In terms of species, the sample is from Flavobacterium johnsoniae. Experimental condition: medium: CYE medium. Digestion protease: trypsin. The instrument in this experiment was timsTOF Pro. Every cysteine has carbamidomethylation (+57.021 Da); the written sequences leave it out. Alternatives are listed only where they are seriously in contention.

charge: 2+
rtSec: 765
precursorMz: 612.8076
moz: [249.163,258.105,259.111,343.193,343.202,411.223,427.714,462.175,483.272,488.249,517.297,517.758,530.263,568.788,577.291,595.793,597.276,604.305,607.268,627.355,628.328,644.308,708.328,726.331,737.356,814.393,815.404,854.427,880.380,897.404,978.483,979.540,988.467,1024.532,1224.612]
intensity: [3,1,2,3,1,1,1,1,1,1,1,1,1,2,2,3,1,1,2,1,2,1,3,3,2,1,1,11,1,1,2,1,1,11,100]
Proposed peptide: AEGLKEDAYTK 99%
Modified residues: none
Formula: C53H85N13O20
Bonds covered: 7 of 10
Annotation: [(1224.61, "p"), (854.43, "y7"), (1024.53, "y9"), (708.33, "y6-18"), (726.33, "y6"), (577.29, "y10^2+"), (628.33, "b6"), (427.71, "y7^2+"), (411.22, "y3"), (258.11, "b3"), (814.39, "b8")]